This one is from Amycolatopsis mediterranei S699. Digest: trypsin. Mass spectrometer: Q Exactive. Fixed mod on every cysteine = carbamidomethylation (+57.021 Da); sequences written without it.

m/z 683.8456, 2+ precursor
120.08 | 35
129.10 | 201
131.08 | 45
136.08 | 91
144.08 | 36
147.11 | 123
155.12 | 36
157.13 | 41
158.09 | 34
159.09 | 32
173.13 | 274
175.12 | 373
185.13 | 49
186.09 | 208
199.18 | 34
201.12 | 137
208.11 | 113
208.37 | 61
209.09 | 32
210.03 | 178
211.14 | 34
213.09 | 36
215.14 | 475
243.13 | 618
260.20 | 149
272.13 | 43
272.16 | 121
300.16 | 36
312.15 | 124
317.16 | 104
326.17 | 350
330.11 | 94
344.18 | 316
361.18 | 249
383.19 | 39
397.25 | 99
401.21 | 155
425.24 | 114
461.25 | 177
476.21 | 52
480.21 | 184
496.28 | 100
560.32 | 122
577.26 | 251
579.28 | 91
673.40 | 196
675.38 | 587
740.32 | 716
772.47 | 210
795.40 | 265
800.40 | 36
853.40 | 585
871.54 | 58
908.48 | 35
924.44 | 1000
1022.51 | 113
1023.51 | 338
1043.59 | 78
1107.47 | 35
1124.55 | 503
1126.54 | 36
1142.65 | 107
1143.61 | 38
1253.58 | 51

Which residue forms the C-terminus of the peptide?
R, arginine.

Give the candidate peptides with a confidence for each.
IETVALYTDADR
Confidence: 99%

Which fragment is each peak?
y1 175.12
y3 361.18
y4 476.21
y5 577.26
y6 740.32
y7 853.40
y8 924.44
y9 1023.51
y10 1124.55
b2 243.13
b3 344.18
y1-17 158.09
b3-18 326.17
b4-18 425.24
b5-18 496.28
a2 215.14
int(AL-28) 157.13
int(TV-28) 173.13
int(AL) 185.13
int(TV) 201.12
int(TVA) 272.16
int(ETVA) 401.21
immonium Y 136.08

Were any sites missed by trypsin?
No.

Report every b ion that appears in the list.
b2 and b3.

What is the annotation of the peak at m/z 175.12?
m/z: 175.12 | Ion: y1 | Description: the last residue (R), charge 1+

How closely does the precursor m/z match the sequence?
Theoretical m/z 683.8461; mass error -0.7 ppm.